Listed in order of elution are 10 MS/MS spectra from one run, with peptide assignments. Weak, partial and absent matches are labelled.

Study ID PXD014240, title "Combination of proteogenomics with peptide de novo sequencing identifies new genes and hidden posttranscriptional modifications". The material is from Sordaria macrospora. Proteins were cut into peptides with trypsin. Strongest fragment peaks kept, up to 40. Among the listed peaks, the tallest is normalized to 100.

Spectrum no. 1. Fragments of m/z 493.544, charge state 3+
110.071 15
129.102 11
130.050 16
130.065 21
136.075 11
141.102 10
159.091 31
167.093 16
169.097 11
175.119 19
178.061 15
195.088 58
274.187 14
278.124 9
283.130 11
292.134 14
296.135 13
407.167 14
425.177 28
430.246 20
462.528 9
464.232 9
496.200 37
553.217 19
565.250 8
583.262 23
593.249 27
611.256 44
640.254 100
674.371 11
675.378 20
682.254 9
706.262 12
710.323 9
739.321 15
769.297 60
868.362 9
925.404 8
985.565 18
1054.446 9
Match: GHTEWVSC[Glutathione]VR (90%)
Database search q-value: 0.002
Measured neutral mass: 1477.610 Da
Fragment assignments:
* 110.071 = immonium H
* 159.091 = immonium W
* 167.093 = a2
* 175.119 = y1
* 195.088 = b2
* 274.187 = y2
* 278.124 = b3-18
* 296.135 = b3
* 407.167 = b4-18
* 425.177 = b4
* 583.262 = a5
* 593.249 = b5-18
* 611.256 = b5
* 710.323 = b6
* 769.297 = y4
* 868.362 = y5
* 1054.446 = y6

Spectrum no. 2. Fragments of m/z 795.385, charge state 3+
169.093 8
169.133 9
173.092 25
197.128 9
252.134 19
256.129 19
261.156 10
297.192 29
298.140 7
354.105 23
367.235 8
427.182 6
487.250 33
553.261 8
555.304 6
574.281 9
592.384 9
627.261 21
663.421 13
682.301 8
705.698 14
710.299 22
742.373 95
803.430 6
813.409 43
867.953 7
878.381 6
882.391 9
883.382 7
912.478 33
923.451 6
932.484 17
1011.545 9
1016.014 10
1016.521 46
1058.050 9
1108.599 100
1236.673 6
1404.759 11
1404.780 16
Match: TAT[Phospho]PAEEAEPAKPVVAPASPENK (95%)
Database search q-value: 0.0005
Measured neutral mass: 2383.133 Da
Fragment assignments:
* 169.133 = internal PV-28
* 173.092 = b2
* 197.128 = internal PV
* 256.129 = b3-98
* 261.156 = y2
* 297.192 = internal PAK
* 298.140 = internal PAE
* 354.105 = b3
* 367.235 = internal PVVA
* 427.182 = internal PAEE
* 487.250 = y4
* 553.261 = b6-98
* 574.281 = y5
* 592.384 = internal PAKPVV
* 627.261 = internal PAEEAE
* 682.301 = b7-98
* 742.373 = y7
* 813.409 = y8
* 912.478 = y9
* 1011.545 = y10
* 1016.014 = y20^2
* 1108.599 = y11
* 1404.780 = y14

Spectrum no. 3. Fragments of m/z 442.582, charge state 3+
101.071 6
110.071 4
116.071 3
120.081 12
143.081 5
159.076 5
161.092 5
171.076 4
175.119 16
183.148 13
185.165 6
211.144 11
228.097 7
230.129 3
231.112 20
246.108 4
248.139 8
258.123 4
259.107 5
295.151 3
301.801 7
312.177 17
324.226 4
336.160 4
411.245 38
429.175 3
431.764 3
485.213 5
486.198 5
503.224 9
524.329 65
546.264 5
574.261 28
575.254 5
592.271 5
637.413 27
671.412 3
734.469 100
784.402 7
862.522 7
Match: QFSTGAPLLVHR (99%)
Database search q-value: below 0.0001
Measured neutral mass: 1324.724 Da
Peptide ends: one end was not made by the enzyme
Fragment assignments:
* 101.071 = a1
* 110.071 = immonium H
* 120.081 = immonium F
* 159.076 = internal TG
* 175.119 = y1
* 183.148 = internal PL-28
* 211.144 = internal PL
* 228.097 = internal STG-18
* 246.108 = internal STG
* 248.139 = a2
* 258.123 = b2-18
* 259.107 = b2-17
* 295.151 = y2-17
* 312.177 = y2
* 324.226 = internal PLL
* 411.245 = y3
* 431.764 = y8^2
* 503.224 = b5-18
* 524.329 = y4
* 574.261 = b6-18
* 592.271 = b6
* 637.413 = y5
* 734.469 = y6
* 784.402 = b8-18
* 862.522 = y8

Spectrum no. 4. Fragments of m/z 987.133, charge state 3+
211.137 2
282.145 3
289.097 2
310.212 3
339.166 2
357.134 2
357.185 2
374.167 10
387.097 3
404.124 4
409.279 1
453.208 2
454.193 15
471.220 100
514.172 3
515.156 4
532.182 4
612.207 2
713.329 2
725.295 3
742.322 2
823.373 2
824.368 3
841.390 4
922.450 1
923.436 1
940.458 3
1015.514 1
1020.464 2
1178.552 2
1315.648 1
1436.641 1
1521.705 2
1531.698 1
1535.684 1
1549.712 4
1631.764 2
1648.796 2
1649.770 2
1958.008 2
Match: QDC[Carbamidomethyl]QPLVVGGQEYKEDLGTNSGLPPSGN (90%)
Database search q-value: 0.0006
Measured neutral mass: 2958.377 Da
Peptide ends: one end was not made by the enzyme
Fragment assignments:
* 282.145 = internal PPS
* 289.097 = internal C[Carbamidomethyl]Q
* 310.212 = internal PLV
* 339.166 = internal PPSG
* 374.167 = y4
* 387.097 = b3-17
* 404.124 = b3
* 409.279 = internal PLVV
* 453.208 = y5-18
* 454.193 = y5-17
* 471.220 = y5
* 514.172 = b4-18
* 515.156 = b4-17
* 532.182 = b4
* 612.207 = b5-17
* 725.295 = b6-17
* 742.322 = b6
* 823.373 = b7-18
* 824.368 = b7-17
* 841.390 = b7
* 922.450 = b8-18
* 923.436 = b8-17
* 940.458 = b8
* 1631.764 = y16-17
* 1648.796 = y16

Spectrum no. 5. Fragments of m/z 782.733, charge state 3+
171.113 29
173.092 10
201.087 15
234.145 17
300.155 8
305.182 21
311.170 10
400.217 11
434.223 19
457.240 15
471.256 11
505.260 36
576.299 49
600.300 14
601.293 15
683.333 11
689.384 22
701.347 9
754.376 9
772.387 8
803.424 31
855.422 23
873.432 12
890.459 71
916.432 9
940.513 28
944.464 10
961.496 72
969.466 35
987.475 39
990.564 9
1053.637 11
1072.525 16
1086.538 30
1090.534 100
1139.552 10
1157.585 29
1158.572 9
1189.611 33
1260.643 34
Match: VASAAAETATNVAVEASNLAAQ[Deamidated]ASK (99%)
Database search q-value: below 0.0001
Measured neutral mass: 2345.177 Da
Fragment assignments:
* 171.113 = b2
* 173.092 = internal TA
* 201.087 = internal AE
* 234.145 = y2
* 300.155 = internal AVE
* 305.182 = y3
* 311.170 = b4-18
* 400.217 = b5
* 434.223 = y4
* 471.256 = b6
* 505.260 = y5
* 576.299 = y6
* 600.300 = b7
* 683.333 = b8-18
* 689.384 = y7
* 701.347 = b8
* 754.376 = b9-18
* 772.387 = b9
* 803.424 = y8
* 855.422 = b10-18
* 873.432 = b10
* 890.459 = y9
* 944.464 = y10-17
* 961.496 = y10
* 969.466 = b11-18
* 987.475 = b11
* 1072.525 = y11-18
* 1086.538 = b12
* 1090.534 = y11
* 1157.585 = b13
* 1189.611 = y12
* 1260.643 = y13

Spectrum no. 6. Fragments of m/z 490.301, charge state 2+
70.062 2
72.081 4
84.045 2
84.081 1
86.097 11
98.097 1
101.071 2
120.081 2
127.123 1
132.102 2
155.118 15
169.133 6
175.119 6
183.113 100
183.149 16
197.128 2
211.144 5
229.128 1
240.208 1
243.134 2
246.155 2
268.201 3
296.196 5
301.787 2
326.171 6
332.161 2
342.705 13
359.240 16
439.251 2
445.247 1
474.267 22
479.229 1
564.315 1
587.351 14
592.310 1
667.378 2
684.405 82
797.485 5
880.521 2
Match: [Delta:H(2)C(2)]-VGLPIDIAR (75%)
Measured neutral mass: 978.587 Da
Fragment assignments:
* 72.081 = immonium V
* 86.097 = immonium L/I
* 98.097 = a1
* 155.118 = a2
* 175.119 = y1
* 183.113 = b2
* 183.149 = internal LP-28
* 211.144 = internal LP
* 229.128 = y2-17
* 246.155 = y2
* 268.201 = a3
* 296.196 = b3
* 326.171 = internal PID
* 342.705 = y6^2
* 359.240 = y3
* 439.251 = internal LPID
* 474.267 = y4
* 587.351 = y5
* 667.378 = y6-17
* 684.405 = y6
* 797.485 = y7

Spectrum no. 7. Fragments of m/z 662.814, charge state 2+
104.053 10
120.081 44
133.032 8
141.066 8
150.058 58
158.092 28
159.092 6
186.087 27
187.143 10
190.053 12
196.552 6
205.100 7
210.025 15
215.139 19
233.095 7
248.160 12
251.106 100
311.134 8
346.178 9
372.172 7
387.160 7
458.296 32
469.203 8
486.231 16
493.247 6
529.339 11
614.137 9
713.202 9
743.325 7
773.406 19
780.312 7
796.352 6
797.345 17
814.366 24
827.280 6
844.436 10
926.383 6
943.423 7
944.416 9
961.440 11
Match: NASNVEQAFLTM (99%)
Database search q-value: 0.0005
Measured neutral mass: 1323.613 Da
Peptide ends: one end was not made by the enzyme
Fragment assignments:
* 104.053 = immonium M
* 120.081 = immonium F
* 150.058 = y1
* 158.092 = a2
* 186.087 = b2
* 187.143 = internal LT-28
* 215.139 = internal LT
* 233.095 = y2-18
* 251.106 = y2
* 346.178 = y3-18
* 387.160 = b4
* 469.203 = b5-17
* 486.231 = b5
* 493.247 = y4-18
* 743.325 = b7
* 796.352 = b8-18
* 797.345 = b8-17
* 814.366 = b8
* 943.423 = b9-18
* 944.416 = b9-17
* 961.440 = b9

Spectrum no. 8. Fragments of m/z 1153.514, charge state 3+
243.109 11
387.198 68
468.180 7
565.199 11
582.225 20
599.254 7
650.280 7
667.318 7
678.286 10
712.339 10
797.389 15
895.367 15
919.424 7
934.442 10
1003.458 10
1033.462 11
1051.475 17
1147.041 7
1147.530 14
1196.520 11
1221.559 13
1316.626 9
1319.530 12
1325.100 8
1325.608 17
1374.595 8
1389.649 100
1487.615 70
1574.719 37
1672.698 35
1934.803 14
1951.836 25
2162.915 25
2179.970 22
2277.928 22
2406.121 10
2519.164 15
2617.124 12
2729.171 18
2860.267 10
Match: GGQQNNIENLLDIDFDGGAPASAEHGGGVGT[Phospho]PDR (75%)
Measured neutral mass: 3457.520 Da
Fragment assignments:
* 243.109 = b3
* 387.198 = y3
* 468.180 = b5-17
* 582.225 = b6-17
* 599.254 = b6
* 712.339 = b7
* 797.389 = y9-98
* 895.367 = y9
* 934.442 = y10-98
* 1051.475 = b10-17
* 1147.041 = y24-98^2
* 1221.559 = y13-98
* 1319.530 = y13
* 1325.100 = y27-98^2
* 1325.608 = y27-98^2 isotope
* 1389.649 = y15-98
* 1487.615 = y15
* 1574.719 = y18-98
* 1672.698 = y18
* 1934.803 = y20
* 1951.836 = y21-98
* 2162.915 = y22
* 2179.970 = y23-98
* 2277.928 = y23
* 2406.121 = y25-98
* 2729.171 = y27-18
* 2860.267 = y28

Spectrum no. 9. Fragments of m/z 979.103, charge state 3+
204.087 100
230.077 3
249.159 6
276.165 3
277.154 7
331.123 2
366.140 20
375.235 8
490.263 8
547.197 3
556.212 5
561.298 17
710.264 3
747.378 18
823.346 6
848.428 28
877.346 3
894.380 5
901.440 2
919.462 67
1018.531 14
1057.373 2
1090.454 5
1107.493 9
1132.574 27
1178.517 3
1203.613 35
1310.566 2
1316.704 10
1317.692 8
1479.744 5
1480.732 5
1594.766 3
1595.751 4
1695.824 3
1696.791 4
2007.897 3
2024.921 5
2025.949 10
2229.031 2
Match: QVSGM[Oxidation]SDGMDSQMYDPAAGTGIDKIESK at M+1 (35%)
Measured neutral mass: 2934.287 Da (M+1 peak)
Fragment assignments:
* 848.428 = y16^2
* 1107.493 = y21^2
* 1310.566 = y25^2
* 1695.824 = y16
* 2025.949 = y19

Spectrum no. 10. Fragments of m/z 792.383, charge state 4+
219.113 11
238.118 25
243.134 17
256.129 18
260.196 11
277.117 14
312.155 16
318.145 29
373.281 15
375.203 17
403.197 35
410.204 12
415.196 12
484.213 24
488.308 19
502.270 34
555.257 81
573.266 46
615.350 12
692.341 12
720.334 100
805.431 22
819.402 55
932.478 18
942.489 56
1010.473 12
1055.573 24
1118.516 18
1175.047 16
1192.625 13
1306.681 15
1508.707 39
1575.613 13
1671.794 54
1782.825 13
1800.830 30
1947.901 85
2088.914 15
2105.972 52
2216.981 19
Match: [Delta:H(2)C(2)]-AGYPSAFVIESAFEYSDNHIHTTDDLIK (90%)
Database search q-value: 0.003
Measured neutral mass: 3165.503 Da
Fragment assignments:
* 219.113 = internal AF
* 238.118 = internal PSA-18
* 243.134 = internal IE
* 256.129 = internal PSA
* 260.196 = y2
* 277.117 = internal FE
* 318.145 = b3
* 373.281 = y3
* 403.197 = internal PSAF
* 415.196 = b4
* 484.213 = b5-18
* 488.308 = y4
* 555.257 = b6-18
* 573.266 = b6
* 615.350 = internal PSAFVI
* 692.341 = a7
* 720.334 = b7
* 805.431 = y7
* 819.402 = b8
* 932.478 = b9
* 942.489 = y8
* 1055.573 = y9
* 1192.625 = y10
* 1306.681 = y11
* 1671.794 = y14
* 1782.825 = y15-18
* 1800.830 = y15
* 1947.901 = y16
* 2105.972 = y18
* 2216.981 = y19-18